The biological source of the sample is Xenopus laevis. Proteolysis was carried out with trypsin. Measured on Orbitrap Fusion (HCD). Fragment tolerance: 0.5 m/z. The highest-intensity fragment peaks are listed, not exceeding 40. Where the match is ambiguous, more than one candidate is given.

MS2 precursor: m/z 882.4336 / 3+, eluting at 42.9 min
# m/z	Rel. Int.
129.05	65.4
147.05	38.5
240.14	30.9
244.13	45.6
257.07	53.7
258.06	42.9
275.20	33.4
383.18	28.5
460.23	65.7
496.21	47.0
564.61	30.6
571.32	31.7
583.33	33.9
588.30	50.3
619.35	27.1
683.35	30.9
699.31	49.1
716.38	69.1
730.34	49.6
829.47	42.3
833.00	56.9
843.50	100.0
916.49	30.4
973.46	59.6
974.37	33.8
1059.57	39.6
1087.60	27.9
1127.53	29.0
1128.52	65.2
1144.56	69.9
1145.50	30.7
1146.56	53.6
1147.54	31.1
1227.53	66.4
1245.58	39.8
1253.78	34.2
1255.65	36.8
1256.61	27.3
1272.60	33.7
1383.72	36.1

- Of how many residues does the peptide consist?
  25 residues long.

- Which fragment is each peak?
  147.05 y1 +K, 275.20 y2 +Q, 460.23 y4 +GQ, 588.30 y5 +Q, 716.38 y6 +Q, 829.47 y7 +L, 916.49 y8 +S, 973.46 y9 +G, 1087.60 y10 +N, 1144.56 y11 +G, 1272.60 y12 +Q, 383.18 b4, 496.21 b5 +L, 583.33 b6 +S, 730.34 b7 +F, 843.50 b8 +I, 1059.57 b10 +TD, 1146.56 b11 +S, 1245.58 b12 +V, 129.05 y1-H2O, 257.07 y2-H2O, 1127.53 y11-NH3, 1128.52 b11-H2O, 974.37 y9 isotope, 1145.50 y11 isotope, 1147.54 b11 isotope

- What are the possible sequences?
  - STGHLSFITDSVQQGNGSLQQGQQK (confidence 0.99)

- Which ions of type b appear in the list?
  b4, b5, b6, b7, b8, b10, b11 and b12.

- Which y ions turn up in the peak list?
  y1, y2, y4, y5, y6, y7, y8, y9, y10, y11 and y12.

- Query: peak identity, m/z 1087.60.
  m/z 1087.60 represents y10, namely the last 10 residues (NGSLQQGQQK), charge 1+.